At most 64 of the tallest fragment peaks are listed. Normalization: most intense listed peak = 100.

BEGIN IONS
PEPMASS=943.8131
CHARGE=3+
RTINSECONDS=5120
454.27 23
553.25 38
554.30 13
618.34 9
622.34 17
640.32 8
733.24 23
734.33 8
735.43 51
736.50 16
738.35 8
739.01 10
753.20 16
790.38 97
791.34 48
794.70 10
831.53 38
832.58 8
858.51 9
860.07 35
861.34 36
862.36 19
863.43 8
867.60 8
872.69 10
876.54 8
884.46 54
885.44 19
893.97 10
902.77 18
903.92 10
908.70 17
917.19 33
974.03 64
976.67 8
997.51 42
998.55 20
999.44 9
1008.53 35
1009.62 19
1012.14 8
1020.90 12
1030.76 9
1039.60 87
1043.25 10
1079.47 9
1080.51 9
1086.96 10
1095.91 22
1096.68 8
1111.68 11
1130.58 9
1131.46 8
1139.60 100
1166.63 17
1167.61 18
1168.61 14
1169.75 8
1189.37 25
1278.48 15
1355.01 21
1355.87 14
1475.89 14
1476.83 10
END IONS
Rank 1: (pyro)-QTIQVSLMLNGWPVISAFAGDQDVTR (confident)
Elemental formula: C126H197N33O39S; Precursor error: +0.3 ppm; Share of listed intensity explained: 56%; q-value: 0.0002; Neutral mass: 2828.417 Da; Residues whose order the peaks leave open: Q1-Q4, L7-M8, P13-I15, Q22-R26
Peak annotations: b4 (454.27), b5 (553.25), b5 M+1 (554.30), y5 (618.34), b6-H2O (622.34), b6 (640.32), y6 (733.24), y6 M+1 (734.33), b7-H2O (735.43), b7-H2O M+1 (736.50), y14^2 (738.35), y7 (790.38), y7 M+1 (791.34), y15^2 (831.53), y16^2 (860.07), y8 (861.34), y8 M+1 (862.36), b8 (884.46), b8 M+1 (885.44), y17^2 (917.19), b9 (997.51), b9 M+1 (998.55), y9 (1008.53), y9 M+1 (1009.62), y10 (1079.47), y20^2 (1095.91), b10 (1111.68), y11 (1166.63), y14 (1475.89), y14 M+1 (1476.83)

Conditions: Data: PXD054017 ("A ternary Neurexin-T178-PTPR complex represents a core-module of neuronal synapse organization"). The study's record names Mus musculus and Rattus norvegicus. Conditions of this sample: material: brain membrane fraction; treatment: affinity purification with anti-NRX1-3; method: Orbitrap Elite, CID top10. Peptides were generated by digestion with trypsin. Dissociation method: CID. Expect fragment mass errors of up to 0.5 m/z.